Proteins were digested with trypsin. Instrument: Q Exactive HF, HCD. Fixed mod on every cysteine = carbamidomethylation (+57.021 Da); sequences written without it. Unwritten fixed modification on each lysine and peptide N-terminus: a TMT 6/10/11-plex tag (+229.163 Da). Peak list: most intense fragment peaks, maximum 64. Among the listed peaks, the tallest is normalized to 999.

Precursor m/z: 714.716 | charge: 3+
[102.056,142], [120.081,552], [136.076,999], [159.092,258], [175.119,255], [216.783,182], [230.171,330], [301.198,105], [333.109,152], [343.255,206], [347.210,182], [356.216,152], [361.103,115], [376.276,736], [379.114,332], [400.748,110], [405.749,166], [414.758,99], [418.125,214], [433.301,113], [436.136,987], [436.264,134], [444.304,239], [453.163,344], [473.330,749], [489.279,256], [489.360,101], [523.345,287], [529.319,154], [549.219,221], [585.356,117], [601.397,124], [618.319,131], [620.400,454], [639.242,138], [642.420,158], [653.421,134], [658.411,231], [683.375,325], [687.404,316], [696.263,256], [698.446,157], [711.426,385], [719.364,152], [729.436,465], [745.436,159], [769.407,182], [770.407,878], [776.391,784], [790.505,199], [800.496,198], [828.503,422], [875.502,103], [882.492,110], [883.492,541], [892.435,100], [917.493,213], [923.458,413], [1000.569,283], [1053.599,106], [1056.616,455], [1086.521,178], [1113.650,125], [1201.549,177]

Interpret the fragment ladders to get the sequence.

Taking the precursor at m/z 714.716 with its charge of 3+, we get a neutral mass of 2141.126 Da.

Series: y; read from: C-terminus; start: water plus a proton (19.018):
y1 175.119: +156.101 = R
y(n) 489.279: +314.160 = unidentified residues
y(n) 618.319: +129.040 = E
y(n) 719.364: +101.045 = T
y(n) 776.391: +57.027 = G
y(n) 923.458: +147.067 = F
y(n) 1086.521: +163.063 = Y
y(n) 1201.549: +115.028 = D
From the last y ion to the intact peptide (MH+): 940.58 = unidentified residues

b ions read from the N-terminal end; the starting point is a proton (1.007):
b1 343.255: +342.248 = L/I with the terminal +229.16
b2 444.304: +101.049 = T
b(n) 729.436: +285.132 = a gap, perhaps E + R, or V + W
b(n) 828.503: +99.067 = V
b(n) 1056.616: +228.113 = a gap, perhaps D + L/I, or E + V, or M + P

Between the cleavages of b 828.503 and y 1201.549, by the precursor mass: 113.09 = L/I

These singly charged ions give only part of the sequence: LT[285.132]VLDYFGTE[314.160]R. Each L may be isoleucine.

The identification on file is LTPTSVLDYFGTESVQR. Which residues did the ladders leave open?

PTS accounts for the 285.132 gap (calc. 285.132).
SVQ accounts for the 314.160 gap (calc. 314.159).
Calculated mass 2141.121 Da; observed 2141.126 Da.

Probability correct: 99%
Peak labels:
y1	175.119
y4	489.279
y5	618.319
y6	719.364
y7	776.391
y8	923.458
y9	1086.521
y10	1201.549
b1	343.255
b2	444.304
b5	729.436
b6	828.503
b8	1056.616
b3-H2O	523.345
b5-H2O	711.426
Imm-E	102.056
Imm-F	120.081
Imm-Y	136.076
cleaved tag	230.171